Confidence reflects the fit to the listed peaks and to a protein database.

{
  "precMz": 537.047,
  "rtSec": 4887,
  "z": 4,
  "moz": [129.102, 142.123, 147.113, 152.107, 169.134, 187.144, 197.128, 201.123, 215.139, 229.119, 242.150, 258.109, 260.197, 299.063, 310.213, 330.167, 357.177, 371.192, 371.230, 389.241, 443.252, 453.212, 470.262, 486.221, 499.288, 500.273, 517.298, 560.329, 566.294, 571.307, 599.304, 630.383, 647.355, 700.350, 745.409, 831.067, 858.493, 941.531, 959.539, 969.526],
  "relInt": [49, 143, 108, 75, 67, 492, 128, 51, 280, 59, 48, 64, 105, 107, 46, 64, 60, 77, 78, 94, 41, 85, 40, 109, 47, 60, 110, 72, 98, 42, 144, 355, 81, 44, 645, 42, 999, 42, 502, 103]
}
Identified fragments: 147.113 (y1); 453.212 (b4); 566.294 (b5); 129.102 (y1-H2O); 371.230 (y7-NH3(2+))
Ranked matches: {"HSIDLAQSIVDAHATQVLVK": 0.50}
Precursor neutral mass: 2144.159 Da
Likely interfering peptide: LTLDLQELK [z=2] - 215.139 (b2); 260.197 (y2); 389.241 (y3); 443.252 (b4); 517.298 (y4); 630.383 (y5); 745.409 (y6); 858.493 (y7); 959.539 (y8)

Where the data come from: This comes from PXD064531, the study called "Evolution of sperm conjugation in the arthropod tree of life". Protease for the digest: trypsin. Mass spectrometer: Orbitrap Fusion Lumos.